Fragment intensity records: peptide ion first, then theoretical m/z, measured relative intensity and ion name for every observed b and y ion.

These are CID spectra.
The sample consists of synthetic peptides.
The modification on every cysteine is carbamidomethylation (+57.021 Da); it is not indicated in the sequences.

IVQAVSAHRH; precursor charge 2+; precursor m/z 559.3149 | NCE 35
213.160	200	b2
304.157	20	y5++
312.178	190	y2
341.218	250	b3
353.691	30	y6++
389.209	50	y7++
412.255	380	b4
449.237	270	y3
453.239	519	y8++
481.780	260	b9++
502.773	270	y9++
511.324	180	b5
520.274	270	y4
598.356	50	b6
607.306	999	y5
669.393	40	b7
706.374	380	y6
777.411	410	y7
806.452	130	b8
905.470	350	y8
962.553	420	b9

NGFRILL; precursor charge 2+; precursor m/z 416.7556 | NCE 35
132.102	133	y1
172.072	41	b2
245.186	999	y2
257.689	31	y4++
319.140	71	b3
351.208	245	b6++
358.270	31	y3
359.734	326	y6++
475.241	31	b4
514.371	102	y4
588.325	92	b5
661.440	102	y5
701.409	296	b6
718.461	31	y6

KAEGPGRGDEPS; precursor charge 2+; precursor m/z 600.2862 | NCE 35
200.139	40	b2
203.103	280	y2
270.642	20	b6++
329.182	220	b3
330.651	20	y6++
332.145	60	y3
377.204	10	b8++
386.203	60	b4
434.717	500	b9++
483.256	60	b5
499.239	999	b10++
500.720	70	y10++
504.194	70	y5
536.239	70	y11++
540.278	90	b6
547.765	470	b11++
660.295	20	y6
696.379	80	b7
717.316	50	y7
753.400	20	b8
814.369	320	y8
868.427	869	b9
871.390	919	y9
997.470	569	b10
1000.433	480	y10
1071.470	769	y11

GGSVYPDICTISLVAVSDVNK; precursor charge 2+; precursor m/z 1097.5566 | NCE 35
360.224	40	y3
464.214	120	b5
475.251	70	y4
561.267	10	b6
562.283	360	y5
623.356	20	y12++
661.352	160	y6
676.294	90	b7
732.389	509	y7
759.913	10	y14++
789.378	140	b8
817.427	10	y15++
831.457	280	y8
865.953	689	y16++
944.541	140	y9
947.485	949	y17++
949.408	70	b9
997.019	20	y18++
1031.573	629	y10
1040.535	50	y19++
1050.456	40	b10
1069.046	20	y20++
1144.657	120	y11
1163.540	120	b11
1245.705	190	y12
1250.572	30	b12
1363.656	60	b13
1405.736	549	y13
1462.725	130	b14
1518.820	110	y14
1533.762	50	b15
1632.830	130	b16
1633.847	170	y15
1719.862	30	b17
1730.899	999	y16
1834.889	20	b18
1893.963	70	y17
1933.958	10	b19

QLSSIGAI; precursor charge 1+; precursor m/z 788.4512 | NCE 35
242.150	92	b2
260.160	39	y3
329.182	145	b3
373.245	158	y4
416.214	368	b4
460.277	223	y5
529.298	789	b5
547.309	289	y6
586.320	237	b6
657.357	999	b7
660.393	66	y7